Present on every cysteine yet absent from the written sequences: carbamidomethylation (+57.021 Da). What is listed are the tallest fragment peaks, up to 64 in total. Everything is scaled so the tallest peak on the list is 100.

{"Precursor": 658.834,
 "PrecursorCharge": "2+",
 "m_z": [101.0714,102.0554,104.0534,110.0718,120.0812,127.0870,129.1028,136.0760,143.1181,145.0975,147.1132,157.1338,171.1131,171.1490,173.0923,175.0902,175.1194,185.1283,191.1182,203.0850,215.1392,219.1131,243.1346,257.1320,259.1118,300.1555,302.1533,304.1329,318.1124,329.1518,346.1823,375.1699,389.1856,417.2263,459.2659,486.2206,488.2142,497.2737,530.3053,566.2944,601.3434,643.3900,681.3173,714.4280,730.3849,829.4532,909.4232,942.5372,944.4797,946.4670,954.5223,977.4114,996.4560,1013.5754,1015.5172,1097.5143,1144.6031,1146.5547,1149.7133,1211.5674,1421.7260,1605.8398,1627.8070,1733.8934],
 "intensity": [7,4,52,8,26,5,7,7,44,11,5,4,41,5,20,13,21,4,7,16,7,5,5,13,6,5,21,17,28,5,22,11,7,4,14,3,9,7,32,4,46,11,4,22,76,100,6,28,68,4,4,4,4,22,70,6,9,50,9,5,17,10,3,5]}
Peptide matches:
1. AVMADVEAALGNR (prob. 99%)
Modifications: none
Monoisotopic mass: 1315.6554 Da
Backbone bonds with an ion: 10 of 12
Precursor neutral mass: 1315.653 Da
Order not shown by the fragments: A1-V2, G11-N12
Ion assignments: y1 at 175.12, y3 at 346.18, y4 at 459.27, y5 at 530.31, y6 at 601.34, y7 at 730.38, y8 at 829.45, y9 at 944.48, y10 at 1015.52, y11 at 1146.55, b2 at 171.11, b3 at 302.15, b5 at 488.21, a2 at 143.12, internal AL-CO at 157.13, internal MA-CO at 175.09, internal AL at 185.13, internal MA at 203.09, internal VEA at 300.16, internal MAD at 318.11, imm(E) at 102.06, imm(M) at 104.05

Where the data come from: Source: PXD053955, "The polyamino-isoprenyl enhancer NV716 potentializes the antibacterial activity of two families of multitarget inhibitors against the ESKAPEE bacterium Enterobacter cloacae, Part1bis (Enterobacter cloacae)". The analysed material came from Enterobacter cloacae. Conditions of this sample: strain: ATCC 23355; material: cell lysate; extract: streptavidin enrichment of click-labelled proteins. enzyme=trypsin. The data come from Q Exactive Plus. Fragments with a clear isotope pattern were recalculated as singly charged ions.